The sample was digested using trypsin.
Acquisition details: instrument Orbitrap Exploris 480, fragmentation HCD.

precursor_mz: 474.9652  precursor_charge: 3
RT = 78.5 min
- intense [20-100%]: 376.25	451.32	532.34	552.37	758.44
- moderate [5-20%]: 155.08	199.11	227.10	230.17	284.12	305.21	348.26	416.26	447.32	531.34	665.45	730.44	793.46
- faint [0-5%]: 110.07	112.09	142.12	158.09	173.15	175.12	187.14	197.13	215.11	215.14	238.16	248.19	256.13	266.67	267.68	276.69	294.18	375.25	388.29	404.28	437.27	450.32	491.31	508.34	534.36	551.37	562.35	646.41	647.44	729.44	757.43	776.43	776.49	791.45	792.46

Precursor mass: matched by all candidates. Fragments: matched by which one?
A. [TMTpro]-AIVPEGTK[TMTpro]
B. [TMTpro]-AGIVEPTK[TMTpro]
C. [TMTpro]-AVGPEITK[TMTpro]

Answer: C
How many b and y ions does each candidate match? 4 for A, 4 for B and 7 for C.

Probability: 0.99
Explained peaks: y1 (451.32), y2 (552.37), y2^2+ (276.69), y3 (665.45), b1 (376.25), b3 (532.34), b5 (758.44), y2-H2O (534.36), y2-H2O^2+ (267.68), y3-H2O (647.44), y4-H2O (776.49), y5-H2O^2+ (437.27), a1 (348.26), a2 (447.32), a5 (730.44), int. GP (155.08), int. IT-CO (187.14), int. IT-H2O (197.13), int. PE-CO (199.11), int. IT (215.14), int. PE (227.10), int. GPE (284.12), cleaved tag (305.21)